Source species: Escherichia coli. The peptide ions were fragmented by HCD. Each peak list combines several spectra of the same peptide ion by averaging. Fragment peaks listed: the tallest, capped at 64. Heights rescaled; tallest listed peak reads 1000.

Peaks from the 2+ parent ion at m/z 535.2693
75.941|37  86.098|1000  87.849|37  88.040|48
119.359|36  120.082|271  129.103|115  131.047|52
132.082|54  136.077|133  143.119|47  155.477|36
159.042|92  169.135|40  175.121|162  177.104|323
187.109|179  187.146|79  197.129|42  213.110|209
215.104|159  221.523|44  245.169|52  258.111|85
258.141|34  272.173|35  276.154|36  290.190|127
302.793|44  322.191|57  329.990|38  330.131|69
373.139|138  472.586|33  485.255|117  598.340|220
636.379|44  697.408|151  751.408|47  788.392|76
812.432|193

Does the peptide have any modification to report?
Yes, as follows: carbamylation on the N-terminus.

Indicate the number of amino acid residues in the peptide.
Length: 8 residues.

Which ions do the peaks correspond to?
- 175.121: y(1) +R
- 322.191: y(2) +F
- 485.255: y(3) +Y
- 598.340: y(4) +L
- 697.408: y(5) +V
- 812.432: y(6) +D
- 159.042: b(1) +[Carbamyl]-D
- 258.111: b(2) +V
- 373.139: b(3) +D
- 131.047: a(1)
- 187.109: internal VD-CO
- 215.104: internal VD
- 86.098: imm(L/I)
- 88.040: imm(D)
- 120.082: imm(F)
- 136.077: imm(Y)

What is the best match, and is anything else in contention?
[Carbamyl]-DVDVLYFR
Reliability: almost certain, 99%
Lower-ranked matches: n/a

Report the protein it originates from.
Transcription antitermination protein NusB (nusB, P0A780), residues 42 to 49.

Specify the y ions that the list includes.
y1, y2, y3, y4, y5 and y6.

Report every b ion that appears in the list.
b1, b2 and b3.